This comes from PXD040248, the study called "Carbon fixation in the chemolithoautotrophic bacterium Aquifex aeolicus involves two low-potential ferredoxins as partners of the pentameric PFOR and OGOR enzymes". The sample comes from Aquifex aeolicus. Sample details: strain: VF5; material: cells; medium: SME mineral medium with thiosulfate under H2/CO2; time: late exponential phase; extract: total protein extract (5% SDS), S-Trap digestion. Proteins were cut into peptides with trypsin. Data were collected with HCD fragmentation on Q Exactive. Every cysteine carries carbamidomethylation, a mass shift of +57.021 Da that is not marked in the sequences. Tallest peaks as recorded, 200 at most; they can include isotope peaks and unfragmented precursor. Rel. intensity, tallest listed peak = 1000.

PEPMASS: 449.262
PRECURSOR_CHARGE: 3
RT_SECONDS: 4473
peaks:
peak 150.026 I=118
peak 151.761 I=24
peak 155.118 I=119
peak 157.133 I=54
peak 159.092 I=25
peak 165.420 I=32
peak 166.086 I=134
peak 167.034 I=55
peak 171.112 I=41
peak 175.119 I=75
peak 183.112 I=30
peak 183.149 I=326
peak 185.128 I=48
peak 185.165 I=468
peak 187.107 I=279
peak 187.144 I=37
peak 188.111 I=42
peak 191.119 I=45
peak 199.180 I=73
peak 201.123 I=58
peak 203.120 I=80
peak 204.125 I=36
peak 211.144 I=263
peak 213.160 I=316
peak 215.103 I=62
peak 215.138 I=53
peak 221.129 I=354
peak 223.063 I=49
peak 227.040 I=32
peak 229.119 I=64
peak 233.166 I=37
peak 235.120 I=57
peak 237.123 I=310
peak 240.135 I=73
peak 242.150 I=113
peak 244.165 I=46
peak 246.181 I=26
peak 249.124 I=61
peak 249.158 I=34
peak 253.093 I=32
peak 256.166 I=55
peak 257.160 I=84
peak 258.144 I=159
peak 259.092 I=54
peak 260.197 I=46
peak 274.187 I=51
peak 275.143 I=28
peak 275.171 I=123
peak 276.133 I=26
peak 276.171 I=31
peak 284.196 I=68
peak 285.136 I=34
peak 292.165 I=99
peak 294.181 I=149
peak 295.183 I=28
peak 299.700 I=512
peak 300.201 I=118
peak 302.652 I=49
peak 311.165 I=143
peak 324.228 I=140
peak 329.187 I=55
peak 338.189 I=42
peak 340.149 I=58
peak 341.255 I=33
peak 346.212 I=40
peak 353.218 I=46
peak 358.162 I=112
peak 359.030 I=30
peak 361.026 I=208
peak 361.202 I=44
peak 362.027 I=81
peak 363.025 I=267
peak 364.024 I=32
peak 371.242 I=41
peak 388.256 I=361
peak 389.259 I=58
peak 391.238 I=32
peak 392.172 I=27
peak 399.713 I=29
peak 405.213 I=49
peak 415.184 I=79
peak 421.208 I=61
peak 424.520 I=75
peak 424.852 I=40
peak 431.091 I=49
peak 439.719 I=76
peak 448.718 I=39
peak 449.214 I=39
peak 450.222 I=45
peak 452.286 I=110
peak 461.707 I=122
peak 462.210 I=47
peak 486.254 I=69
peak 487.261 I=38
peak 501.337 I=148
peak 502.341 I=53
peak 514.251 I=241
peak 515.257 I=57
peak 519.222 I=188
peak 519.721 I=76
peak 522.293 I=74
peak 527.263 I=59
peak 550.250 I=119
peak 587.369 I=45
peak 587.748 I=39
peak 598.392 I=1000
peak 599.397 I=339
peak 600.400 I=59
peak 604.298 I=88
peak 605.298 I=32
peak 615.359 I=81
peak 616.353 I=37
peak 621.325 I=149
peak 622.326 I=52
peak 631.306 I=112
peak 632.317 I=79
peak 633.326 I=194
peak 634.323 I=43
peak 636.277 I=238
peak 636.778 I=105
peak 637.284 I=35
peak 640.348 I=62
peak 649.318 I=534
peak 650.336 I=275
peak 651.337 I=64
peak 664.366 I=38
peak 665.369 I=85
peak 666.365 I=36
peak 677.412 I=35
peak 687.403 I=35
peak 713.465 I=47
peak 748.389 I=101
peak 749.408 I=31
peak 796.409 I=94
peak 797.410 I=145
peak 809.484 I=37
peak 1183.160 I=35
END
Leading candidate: YKEEVVPILQK - firm, 99%
Formula: C63H104N14O18
Theoretical neutral mass: 1344.7653 Da
Bond coverage: 8 of 10
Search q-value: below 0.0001
Observed mass: 1344.764 Da
Identified fragments:
275.171 y2
388.256 y3
501.337 y4
598.392 y5
299.700 y5²⁺
292.165 b2
421.208 b3
550.250 b4
649.318 b5
748.389 b6
257.160 y2-H2O
258.144 y2-NH3
631.306 b5-H2O
621.325 a5
324.228 PIL internal
340.149 EEV-H2O internal
358.162 EEV internal
452.286 PILQ internal
486.254 KEEV internal
300.201 y5²⁺ M+1
389.259 y3 M+1
487.261 KEEV internal M+1
502.341 y4 M+1
599.397 y5 M+1
600.400 y5 M+2
622.326 a5 M+1